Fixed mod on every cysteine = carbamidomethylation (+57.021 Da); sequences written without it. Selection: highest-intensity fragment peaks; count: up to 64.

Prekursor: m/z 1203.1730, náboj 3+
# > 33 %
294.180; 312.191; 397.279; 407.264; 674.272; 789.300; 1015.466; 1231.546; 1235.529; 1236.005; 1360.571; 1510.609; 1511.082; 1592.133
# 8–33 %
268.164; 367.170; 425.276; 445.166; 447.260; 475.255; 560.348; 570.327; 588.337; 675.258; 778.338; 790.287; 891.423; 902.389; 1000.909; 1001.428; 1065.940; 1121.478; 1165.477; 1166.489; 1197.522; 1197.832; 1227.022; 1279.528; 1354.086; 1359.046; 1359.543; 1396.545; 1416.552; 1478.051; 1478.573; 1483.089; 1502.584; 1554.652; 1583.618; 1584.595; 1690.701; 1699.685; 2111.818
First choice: LPTIYGMDCSPGWETTEDGHETDLIDCFHPN (prob. 99%)
Elemental formula: C155H223N39O55S3 | Calculated monoisotopic mass: 3606.5014 Da | Share of listed intensity explained: 68% | Bonds covered: 16 of 30 | Protein: GH26 domain-containing protein (NEZAVI_LOCUS687, A0A9P0E6F0) | Protein's organism: Nezara viridula | Precursor neutral mass: 3606.497 Da
Identified fragments: 294.18 b3-18 | 312.19 b3 | 367.17 y3 | 397.28 a4 | 407.26 b4-18 | 425.28 b4 | 445.17 internal-CFH | 475.26 internal-PTIY | 570.33 b5-18 | 588.34 b5 | 674.27 y5 | 789.30 y6 | 891.42 b8 | 902.39 y7 | 1000.91 y17^2 | 1015.47 y8 | 1165.48 y30^3 | 1197.52 prec-17^3 | 1227.02 y21-17^2 | 1231.55 y10 | 1235.53 b11 | 1359.05 y23^2 | 1359.54 y23^2 M+1 | 1360.57 y11 | 1416.55 y24^2 | 1510.61 y26^2 | 1554.65 y13 | 1583.62 y27-17^2 | 1592.13 y27^2 | 1690.70 b15-18

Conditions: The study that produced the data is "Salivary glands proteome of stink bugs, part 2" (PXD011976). The analysed material came from Nezara viridula. Sample conditions: material: salivary glands; sex and stage: mature female; extract: soluble protein extract, trypsin digest. The sample was digested using trypsin. Spectra from Q Exactive Plus.